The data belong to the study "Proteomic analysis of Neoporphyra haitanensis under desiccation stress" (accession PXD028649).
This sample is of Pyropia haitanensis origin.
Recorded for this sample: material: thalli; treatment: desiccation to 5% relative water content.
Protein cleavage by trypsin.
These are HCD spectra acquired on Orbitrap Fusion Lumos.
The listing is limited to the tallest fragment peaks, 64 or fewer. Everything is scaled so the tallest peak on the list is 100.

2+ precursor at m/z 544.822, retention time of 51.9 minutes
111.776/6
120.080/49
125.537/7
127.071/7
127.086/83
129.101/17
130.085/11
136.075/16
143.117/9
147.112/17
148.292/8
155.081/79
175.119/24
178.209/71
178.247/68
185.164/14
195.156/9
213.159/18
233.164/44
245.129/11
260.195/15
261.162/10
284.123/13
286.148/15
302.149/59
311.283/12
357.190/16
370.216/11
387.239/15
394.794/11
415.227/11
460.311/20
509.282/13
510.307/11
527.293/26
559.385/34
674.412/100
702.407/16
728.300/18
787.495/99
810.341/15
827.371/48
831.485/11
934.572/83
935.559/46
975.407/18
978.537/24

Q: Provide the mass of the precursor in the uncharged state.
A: The m/z less the proton mass (1.00728), all multiplied by 2, is 1087.629 Da.

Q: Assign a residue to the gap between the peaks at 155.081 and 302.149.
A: The residue mass of phenylalanine (F) is 147.068, which matches the gap of 147.068.

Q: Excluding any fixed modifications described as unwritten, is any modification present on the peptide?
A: The answer is no.

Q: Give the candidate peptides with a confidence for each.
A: GPFIDVSLLK
ID confidence: very strong, 99%

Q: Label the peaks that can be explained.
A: imm(F) at 120.080, a2 at 127.086, y1-H2O at 129.101, y1-NH3 at 130.085, y1 at 147.112, b2 at 155.081, internal PF at 245.129, y2 at 260.195, b3 at 302.149, a4 at 387.239, b4 at 415.227, y4 at 460.311, y5 at 559.385, y6 at 674.412, y7 at 787.495, y8 at 934.572

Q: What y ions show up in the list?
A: y1, y2, y4, y5, y6, y7 and y8.